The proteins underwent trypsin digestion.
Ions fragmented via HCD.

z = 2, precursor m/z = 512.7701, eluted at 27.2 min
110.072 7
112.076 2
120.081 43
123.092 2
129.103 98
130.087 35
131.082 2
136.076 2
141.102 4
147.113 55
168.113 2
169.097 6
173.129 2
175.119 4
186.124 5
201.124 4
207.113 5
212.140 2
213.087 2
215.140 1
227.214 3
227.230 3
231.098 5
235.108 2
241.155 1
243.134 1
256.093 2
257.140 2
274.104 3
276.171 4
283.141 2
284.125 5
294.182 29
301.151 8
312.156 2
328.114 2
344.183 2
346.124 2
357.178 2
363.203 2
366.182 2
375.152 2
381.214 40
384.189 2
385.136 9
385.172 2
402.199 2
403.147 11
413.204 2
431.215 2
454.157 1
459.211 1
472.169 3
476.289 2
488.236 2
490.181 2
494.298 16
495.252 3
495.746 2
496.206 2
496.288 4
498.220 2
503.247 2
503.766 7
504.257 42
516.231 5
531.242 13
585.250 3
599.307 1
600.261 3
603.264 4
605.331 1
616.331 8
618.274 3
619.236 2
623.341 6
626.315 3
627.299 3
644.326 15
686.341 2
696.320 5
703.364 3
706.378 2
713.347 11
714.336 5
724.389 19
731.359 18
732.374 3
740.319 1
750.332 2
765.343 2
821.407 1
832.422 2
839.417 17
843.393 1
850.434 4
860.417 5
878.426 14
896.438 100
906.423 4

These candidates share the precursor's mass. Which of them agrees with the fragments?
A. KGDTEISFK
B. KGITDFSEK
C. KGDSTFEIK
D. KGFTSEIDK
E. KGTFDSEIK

Final answer: A, KGDTEISFK. Totals of matched b and y ions: 16 for A, 5 for B, 8 for C, 6 for D and 6 for E.

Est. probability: 99%
Assigned peaks: 896.438 [y8], 129.103 [y1-H2O], 147.113 [y1], 120.081 [imm(F)], 504.257 [prec-NH3²⁺], 381.214 [y3], 130.087 [y1-NH3], 294.182 [y2], 724.389 [y6], 731.359 [b7], 839.417 [y7], 494.298 [y4], 644.326 [b6], 878.426 [b8], 531.242 [b5], 403.147 [GDTE internal], 713.347 [b7-H2O], 616.331 [a6], 301.151 [b3], 503.766 [prec-H2O²⁺], 623.341 [y5], 169.097 [b2-NH3], 860.417 [b8-H2O], 186.124 [b2], 284.125 [b3-NH3], 231.098 [TE internal], 714.336 [b7-NH3], 207.113 [SF-CO internal], 850.434 [a8], 201.124 [IS internal], 276.171 [y2-H2O], 627.299 [b6-NH3], 274.104 [GDT internal], 703.364 [a7], 626.315 [b6-H2O], 503.247 [a5], 363.203 [y3-H2O], 384.189 [b4-H2O], 328.114 [DTE-H2O internal], 346.124 [DTE internal], 366.182 [b7²⁺], 168.113 [b2-H2O], 344.183 [TEI internal], 173.129 [IS-CO internal], 283.141 [b3-H2O], 357.178 [b7-H2O²⁺], 235.108 [SF internal], 385.172 [b4-NH3], 213.087 [TE-H2O internal], 706.378 [y6-H2O], 402.199 [b4], 256.093 [GDT-H2O internal], 431.215 [TEIS internal], 476.289 [y4-H2O], 243.134 [EI internal], 605.331 [y5-H2O], 215.140 [EI-CO internal], 459.211 [DTEI internal], 821.407 [y7-H2O]